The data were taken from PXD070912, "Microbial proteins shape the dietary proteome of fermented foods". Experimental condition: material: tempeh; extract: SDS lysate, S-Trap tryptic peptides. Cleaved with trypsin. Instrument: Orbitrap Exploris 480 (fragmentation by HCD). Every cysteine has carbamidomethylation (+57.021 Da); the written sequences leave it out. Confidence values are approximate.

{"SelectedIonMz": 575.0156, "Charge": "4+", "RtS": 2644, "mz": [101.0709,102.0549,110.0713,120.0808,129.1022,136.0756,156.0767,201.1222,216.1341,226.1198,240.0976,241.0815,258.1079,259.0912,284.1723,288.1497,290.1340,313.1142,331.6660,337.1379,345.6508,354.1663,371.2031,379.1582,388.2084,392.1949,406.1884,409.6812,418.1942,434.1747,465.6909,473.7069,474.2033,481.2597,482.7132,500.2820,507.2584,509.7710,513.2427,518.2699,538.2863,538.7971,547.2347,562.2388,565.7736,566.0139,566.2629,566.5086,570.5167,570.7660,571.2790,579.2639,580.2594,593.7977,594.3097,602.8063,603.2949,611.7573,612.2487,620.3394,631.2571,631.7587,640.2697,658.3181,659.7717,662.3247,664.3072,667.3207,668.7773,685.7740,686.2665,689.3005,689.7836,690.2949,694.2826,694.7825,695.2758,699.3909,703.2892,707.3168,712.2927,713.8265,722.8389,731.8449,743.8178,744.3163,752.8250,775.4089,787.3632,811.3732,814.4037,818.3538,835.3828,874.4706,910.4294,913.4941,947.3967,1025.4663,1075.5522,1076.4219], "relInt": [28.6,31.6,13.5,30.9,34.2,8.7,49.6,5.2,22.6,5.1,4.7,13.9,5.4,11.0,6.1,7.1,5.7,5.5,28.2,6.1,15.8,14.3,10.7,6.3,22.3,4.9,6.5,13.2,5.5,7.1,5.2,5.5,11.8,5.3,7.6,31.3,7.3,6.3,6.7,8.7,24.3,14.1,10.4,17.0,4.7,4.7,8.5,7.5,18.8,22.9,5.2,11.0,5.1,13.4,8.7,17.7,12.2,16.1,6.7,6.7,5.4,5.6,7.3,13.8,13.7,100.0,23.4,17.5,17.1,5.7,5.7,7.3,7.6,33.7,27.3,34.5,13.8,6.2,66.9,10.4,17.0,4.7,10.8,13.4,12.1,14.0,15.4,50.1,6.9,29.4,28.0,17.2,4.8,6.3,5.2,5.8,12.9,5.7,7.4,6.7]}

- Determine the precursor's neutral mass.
  2296.033 Da, which is the difference m/z − 1.00728 multiplied by 4.

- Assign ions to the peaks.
  156.08: y1; 284.17: y2; 371.20: y3; 518.27: y4; 288.15: y5^2; 662.32: y6; 331.67: y6^2; 775.41: y7; 388.21: y7^2; 874.47: y8; 481.26: y9^2; 509.77: y10^2; 1075.55: y11; 538.29: y11^2; 602.81: y12^2; 667.32: y13^2; 731.84: y14^2; 579.26: b5; 290.13: b5^2; 707.32: b6; 354.17: b6^2; 835.38: b7; 418.19: b7^2; 482.71: b8^2; 547.23: b9^2; 611.76: b10^2; 640.27: b11^2; 668.78: b12^2; 712.29: b13^2; 593.80: y12-H2O^2; 658.32: y13-H2O^2; 722.84: y14-H2O^2; 787.36: y15-NH3^2; 434.17: b4-NH3; 562.24: b5-NH3; 689.30: b6-H2O; 690.29: b6-NH3; 345.65: b6-NH3^2; 818.35: b7-NH3; 409.68: b7-NH3^2; 947.40: b8-NH3; 473.71: b8-H2O^2; 474.20: b8-NH3^2; 1076.42: b9-NH3; 631.26: b11-H2O^2; 631.76: b11-NH3^2; 659.77: b12-H2O^2; 703.29: b13-H2O^2; 752.83: b14-H2O^2; 101.07: a1; 570.52: p-H2O^4; 570.77: p-NH3^4; 201.12: int. LS; 216.13: int. SK; 240.10: int. QE-H2O; 241.08: int. EE-H2O; 258.11: int. QE; 259.09: int. EE; 379.16: int. SGFS; 102.05: immonium E; 110.07: immonium H; 120.08: immonium F

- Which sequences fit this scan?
  QGQHQQQEEEGGSVLSGFSKH
P(correct): 99%

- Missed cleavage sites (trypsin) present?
  1 in total, after K20.

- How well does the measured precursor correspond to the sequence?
  The computed m/z is 575.0190; the error is therefore -5.9 ppm.

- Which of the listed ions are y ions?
  y1, y2, y3, y4, y5, y6, y7, y8, y9, y10, y11, y12, y13 and y14.

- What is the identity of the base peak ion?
  Ion: y6. m/z: 662.3247. Corresponds to the last 6 residues (SGFSKH), charge 1+.